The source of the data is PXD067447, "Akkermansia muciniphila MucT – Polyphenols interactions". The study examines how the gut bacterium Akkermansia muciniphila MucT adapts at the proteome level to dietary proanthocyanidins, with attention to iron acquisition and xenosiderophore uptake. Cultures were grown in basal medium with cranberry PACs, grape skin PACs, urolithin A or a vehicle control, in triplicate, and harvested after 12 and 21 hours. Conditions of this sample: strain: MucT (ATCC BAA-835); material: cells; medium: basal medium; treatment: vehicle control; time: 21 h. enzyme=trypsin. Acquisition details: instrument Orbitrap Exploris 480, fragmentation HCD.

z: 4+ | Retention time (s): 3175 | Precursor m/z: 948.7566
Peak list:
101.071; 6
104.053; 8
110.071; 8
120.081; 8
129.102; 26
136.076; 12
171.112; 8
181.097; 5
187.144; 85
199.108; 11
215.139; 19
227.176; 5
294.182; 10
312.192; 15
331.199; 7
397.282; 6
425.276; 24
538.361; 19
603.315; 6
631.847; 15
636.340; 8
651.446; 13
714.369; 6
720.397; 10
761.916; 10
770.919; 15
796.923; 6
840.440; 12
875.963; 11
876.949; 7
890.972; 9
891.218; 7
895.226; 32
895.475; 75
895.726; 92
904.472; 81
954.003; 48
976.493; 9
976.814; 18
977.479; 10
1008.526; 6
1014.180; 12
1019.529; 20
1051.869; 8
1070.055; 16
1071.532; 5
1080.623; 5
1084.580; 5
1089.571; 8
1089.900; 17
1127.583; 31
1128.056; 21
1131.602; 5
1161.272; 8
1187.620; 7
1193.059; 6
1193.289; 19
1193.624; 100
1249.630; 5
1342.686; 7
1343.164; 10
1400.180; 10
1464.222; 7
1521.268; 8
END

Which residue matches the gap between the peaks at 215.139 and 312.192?
Difference 97.053, in line with proline (P) (residue mass 97.053).

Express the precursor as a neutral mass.
(m/z − 1.00728) × 4 = 3790.997 Da.

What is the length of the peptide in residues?
34 residues long.

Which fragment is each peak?
631.847 (y10^2), 796.923 (y13^2 +SKD), 840.440 (y14^2 +S), 875.963 (y15^2 +A), 904.472 (y16^2 +G), 603.315 (y16^3), 954.003 (y17^2 +V), 636.340 (y17^3), 1019.529 (y18^2 +M), 1070.055 (y19^2 +T), 1249.630 (y22^2 +IMD), 1400.180 (y25^2 +DGE), 1464.222 (y26^2 +K), 976.493 (y26^3), 1014.180 (y27^3 +I), 1051.869 (y28^3 +I), 1089.571 (y29^3 +L), 1193.289 (y32^3 +PTL), 895.226 (y32^4), 215.139 (b2 +TI), 312.192 (b3 +P), 895.475 (y16-H2O^2), 294.182 (b3-H2O), 187.144 (a2), 171.112 (internal-PT-CO), 181.097 (internal-PT-H2O), 199.108 (internal-PT), 227.176 (internal-LL), 425.276 (internal-IPTL), 538.361 (internal-PTLLI), 651.446 (internal-PTLLII), 101.071 (immonium Q), 104.053 (immonium M), 120.081 (immonium F), 1089.900 (y29^3 isotope)

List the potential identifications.
TIPTLLIIKDGEIMDTMVGASSKDAIMQRLRPFM, 0.98